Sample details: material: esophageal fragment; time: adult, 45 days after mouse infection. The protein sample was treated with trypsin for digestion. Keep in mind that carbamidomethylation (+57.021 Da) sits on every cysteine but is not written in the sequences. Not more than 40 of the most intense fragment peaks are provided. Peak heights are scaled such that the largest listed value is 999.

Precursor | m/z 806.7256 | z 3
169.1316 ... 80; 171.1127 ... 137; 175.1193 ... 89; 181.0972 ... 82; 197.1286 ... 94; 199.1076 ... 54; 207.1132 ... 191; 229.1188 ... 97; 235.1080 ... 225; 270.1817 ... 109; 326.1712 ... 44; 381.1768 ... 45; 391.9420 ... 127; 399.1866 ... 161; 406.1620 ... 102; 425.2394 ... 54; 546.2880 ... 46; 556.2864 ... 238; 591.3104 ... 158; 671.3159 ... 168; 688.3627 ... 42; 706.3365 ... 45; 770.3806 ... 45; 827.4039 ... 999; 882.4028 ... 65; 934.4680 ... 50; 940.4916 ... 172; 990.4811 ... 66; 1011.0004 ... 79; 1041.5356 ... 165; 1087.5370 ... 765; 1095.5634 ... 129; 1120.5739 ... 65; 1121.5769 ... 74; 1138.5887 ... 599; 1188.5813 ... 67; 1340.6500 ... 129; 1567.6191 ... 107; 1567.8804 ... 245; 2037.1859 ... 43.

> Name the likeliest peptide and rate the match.
SFVEGNFTPVSDPTIGVDFFSR (99%)

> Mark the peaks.
171.1127 is int IG, 175.1193 is y1, 181.0972 is int TP-H2O, 197.1286 is int PV, 199.1076 is int TP, 207.1132 is a2, 229.1188 is int VE, 235.1080 is b2, 270.1817 is int IGV, 399.1866 is int PVSD, 556.2864 is y4, 671.3159 is y5, 770.3806 is y6, 827.4039 is y7, 882.4028 is b8, 940.4916 is y8, 1041.5356 is y9, 1120.5739 is y10-H2O, 1121.5769 is y10-NH3, 1138.5887 is y10, 1340.6500 is y12

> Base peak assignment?
m/z 827.4039 is labelled y7, which refers to the last 7 residues (GVDFFSR), charge 1+.

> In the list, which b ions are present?
b2 and b8.

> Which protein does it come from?
Rab-related GTP-binding protein (G4VK66), residues 27 to 48.

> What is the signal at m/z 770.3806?
The peak at m/z 770.3806 is the ion y6, which here means the last 6 residues (VDFFSR), charge 1+.